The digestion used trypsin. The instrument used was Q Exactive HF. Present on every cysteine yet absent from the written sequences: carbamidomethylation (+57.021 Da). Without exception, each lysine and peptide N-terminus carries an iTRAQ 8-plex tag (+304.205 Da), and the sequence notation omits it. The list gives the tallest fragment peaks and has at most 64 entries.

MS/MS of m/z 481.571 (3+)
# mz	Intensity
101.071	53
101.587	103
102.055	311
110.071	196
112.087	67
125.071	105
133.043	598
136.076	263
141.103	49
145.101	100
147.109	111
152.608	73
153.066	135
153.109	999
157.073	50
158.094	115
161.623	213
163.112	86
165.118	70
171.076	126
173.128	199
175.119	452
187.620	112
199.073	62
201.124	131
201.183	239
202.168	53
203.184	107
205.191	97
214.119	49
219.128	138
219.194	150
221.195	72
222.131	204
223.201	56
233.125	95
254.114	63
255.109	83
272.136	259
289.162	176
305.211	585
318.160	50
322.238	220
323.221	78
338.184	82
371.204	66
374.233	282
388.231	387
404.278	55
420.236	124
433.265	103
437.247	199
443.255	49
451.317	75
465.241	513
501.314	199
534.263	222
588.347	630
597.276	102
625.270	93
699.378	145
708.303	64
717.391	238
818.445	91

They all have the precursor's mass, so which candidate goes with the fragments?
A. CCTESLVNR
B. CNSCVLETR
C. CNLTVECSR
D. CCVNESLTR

The answer is A.

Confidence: 0.99
Fragment assignments:
  102.055 immonium E
  112.087 immonium R-NH3
  133.043 immonium C(cam)
  158.094 y1-NH3
  175.119 y1
  272.136 y2-NH3
  289.162 y2
  305.211 whole tag
  371.204 y3-NH3
  388.231 y3
  437.247 a1
  465.241 b1
  501.314 y4
  588.347 y5
  597.276 a2
  625.270 b2
  699.378 y6-H2O
  717.391 y6
  818.445 y7